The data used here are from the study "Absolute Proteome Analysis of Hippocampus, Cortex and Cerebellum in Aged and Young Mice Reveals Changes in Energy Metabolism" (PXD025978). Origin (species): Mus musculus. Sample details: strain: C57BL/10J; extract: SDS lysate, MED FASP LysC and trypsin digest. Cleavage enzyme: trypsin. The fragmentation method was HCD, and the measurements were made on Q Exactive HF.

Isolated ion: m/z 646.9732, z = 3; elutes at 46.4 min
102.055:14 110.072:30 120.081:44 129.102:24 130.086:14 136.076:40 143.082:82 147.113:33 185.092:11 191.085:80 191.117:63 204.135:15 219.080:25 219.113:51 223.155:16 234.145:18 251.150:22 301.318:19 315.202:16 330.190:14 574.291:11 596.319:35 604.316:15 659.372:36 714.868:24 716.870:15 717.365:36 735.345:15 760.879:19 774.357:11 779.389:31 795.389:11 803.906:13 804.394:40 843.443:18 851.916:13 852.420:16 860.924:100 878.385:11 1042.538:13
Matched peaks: immonium E at 102.06; y1-H2O at 129.10; y1-NH3 at 130.09; immonium Y at 136.08; y1 at 147.11; internal-SP at 185.09; a2 at 191.09; b2 at 219.08; y2 at 234.15; y7^2 at 330.19; y7 at 659.37; y14^2 at 714.87; y15^2 at 779.39; y16-H2O^2 at 851.92; y16-H2O^2 M+1 at 852.42; y16^2 at 860.92; b7 at 878.39
Matches:
1. SMYENRPMSPSPASGLSK (prob. 0.90)
PTMs: none
Elemental formula: C81H131N23O28S2
Monoisotopic mass: 1937.8975 Da
Share of listed intensity explained: 45%
Cleavages seen: 7 of 17
Organism: Mus musculus
Order not shown by the fragments: S1-M2, N5-P7, M8-S11, P12-L16